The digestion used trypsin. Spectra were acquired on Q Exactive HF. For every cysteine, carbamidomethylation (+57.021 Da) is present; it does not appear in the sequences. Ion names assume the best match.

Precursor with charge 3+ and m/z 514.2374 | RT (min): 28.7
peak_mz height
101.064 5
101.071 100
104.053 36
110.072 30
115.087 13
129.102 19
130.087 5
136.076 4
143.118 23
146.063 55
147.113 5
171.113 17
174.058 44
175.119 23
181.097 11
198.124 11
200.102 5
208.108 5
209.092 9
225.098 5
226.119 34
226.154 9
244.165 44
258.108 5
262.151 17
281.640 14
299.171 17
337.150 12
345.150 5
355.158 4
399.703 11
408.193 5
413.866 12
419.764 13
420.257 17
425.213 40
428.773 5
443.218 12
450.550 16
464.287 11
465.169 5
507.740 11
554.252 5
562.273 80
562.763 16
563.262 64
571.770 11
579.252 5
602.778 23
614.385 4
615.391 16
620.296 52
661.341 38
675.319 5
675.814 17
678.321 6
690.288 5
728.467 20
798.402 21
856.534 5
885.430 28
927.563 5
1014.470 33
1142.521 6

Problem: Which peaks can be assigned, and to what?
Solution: 175.119 = y1 | 262.151 = y2 | 425.213 = y3 | 562.273 = y4 | 281.640 = y4 2+ | 661.341 = y5 | 798.402 = y6 | 399.703 = y6 2+ | 885.430 = y7 | 443.218 = y7 2+ | 1014.470 = y8 | 507.740 = y8 2+ | 1142.521 = y9 | 571.770 = y9 2+ | 620.296 = y10 2+ | 413.866 = y10 3+ | 174.058 = b1 | 562.763 = y9-H2O 2+ | 563.262 = y9-NH3 2+ | 675.319 = y11-H2O 2+ | 675.814 = y11-NH3 2+ | 146.063 = a1 | 198.124 = int QP-CO | 225.098 = int SH | 226.119 = int QP | 258.108 = int QE | 337.150 = int PQE-H2O | 355.158 = int PQE | 579.252 = int PQESH | 678.321 = int PQESHV | 101.071 = immonium Q | 104.053 = immonium M | 110.072 = immonium H | 136.076 = immonium Y

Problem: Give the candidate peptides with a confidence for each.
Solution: (ac)-MQPQESHVHYSR
ID confidence: very high, 99%